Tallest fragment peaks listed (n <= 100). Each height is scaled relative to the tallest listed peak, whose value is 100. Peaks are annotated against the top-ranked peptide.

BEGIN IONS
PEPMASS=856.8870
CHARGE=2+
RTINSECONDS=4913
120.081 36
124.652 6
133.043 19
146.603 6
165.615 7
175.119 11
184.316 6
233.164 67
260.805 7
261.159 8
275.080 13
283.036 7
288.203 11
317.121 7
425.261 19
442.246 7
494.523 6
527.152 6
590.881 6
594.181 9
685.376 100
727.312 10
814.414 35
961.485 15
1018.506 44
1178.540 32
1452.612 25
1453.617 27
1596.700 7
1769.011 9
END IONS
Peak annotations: 175.119 y1, 288.203 y2, 425.261 y3, 685.376 y5, 814.414 y6, 961.485 y7, 1018.506 y8, 1178.540 y9, 1452.612 y12, 261.159 b2, 233.164 a2, 275.080 int(GGC[Carbamidomethyl]), 120.081 imm F, 133.043 imm C(cam), 1453.617 y12 M+1
Top candidate: FIGGC[Carbamidomethyl]C[Carbamidomethyl]GFEPYHIR
Chance of being right: 99%
Modifications: carbamidomethylation on C5 and carbamidomethylation on C6
Formula: C77H109N21O20S2
Calculated monoisotopic mass: 1711.7599 Da
Backbone bonds with an ion: 9 of 13
Precursor neutral mass: 1711.759 Da
Residues whose order the peaks leave open: F1-I2, G3-C5, P10-Y11

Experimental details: The sample under study is from Sparus aurata. Proteins were proteolysed with trypsin. Run on Q Exactive.